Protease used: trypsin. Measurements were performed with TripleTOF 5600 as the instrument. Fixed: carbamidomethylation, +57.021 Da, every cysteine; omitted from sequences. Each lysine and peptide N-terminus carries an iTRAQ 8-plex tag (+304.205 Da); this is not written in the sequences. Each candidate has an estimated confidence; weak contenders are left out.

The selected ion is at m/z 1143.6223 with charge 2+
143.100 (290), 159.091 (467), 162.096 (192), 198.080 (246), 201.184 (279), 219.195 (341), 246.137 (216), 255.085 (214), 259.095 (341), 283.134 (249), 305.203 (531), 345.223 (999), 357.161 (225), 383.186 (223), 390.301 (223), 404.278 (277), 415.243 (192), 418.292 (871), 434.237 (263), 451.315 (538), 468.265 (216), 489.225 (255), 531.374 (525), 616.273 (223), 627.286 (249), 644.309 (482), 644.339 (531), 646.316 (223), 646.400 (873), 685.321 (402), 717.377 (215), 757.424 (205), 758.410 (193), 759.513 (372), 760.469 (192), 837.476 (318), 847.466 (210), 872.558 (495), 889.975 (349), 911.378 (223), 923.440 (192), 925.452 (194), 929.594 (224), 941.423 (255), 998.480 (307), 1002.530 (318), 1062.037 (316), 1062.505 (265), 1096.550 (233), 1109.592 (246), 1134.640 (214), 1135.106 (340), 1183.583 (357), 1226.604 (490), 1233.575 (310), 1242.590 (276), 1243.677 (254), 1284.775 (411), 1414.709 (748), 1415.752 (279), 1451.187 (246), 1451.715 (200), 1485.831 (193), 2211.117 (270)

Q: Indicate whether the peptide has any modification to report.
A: Modifications to report: none.

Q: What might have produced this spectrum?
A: IIDLIGNQISGTIPSDIGR
Confidence in the match: fairly high

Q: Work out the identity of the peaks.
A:
m/z 345.223: y3
m/z 390.301: a1
m/z 418.292: b1
m/z 531.374: b2
m/z 644.339: y6
m/z 646.400: b3
m/z 757.424: y7
m/z 929.594: b6
m/z 1002.530: y10
m/z 1134.640: parent-H2O²⁺
m/z 1243.677: y12
m/z 1284.775: b9
m/z 1414.709: y14

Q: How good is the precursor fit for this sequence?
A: Compared with the calculated m/z (1143.6522), the error amounts to -26.1 ppm.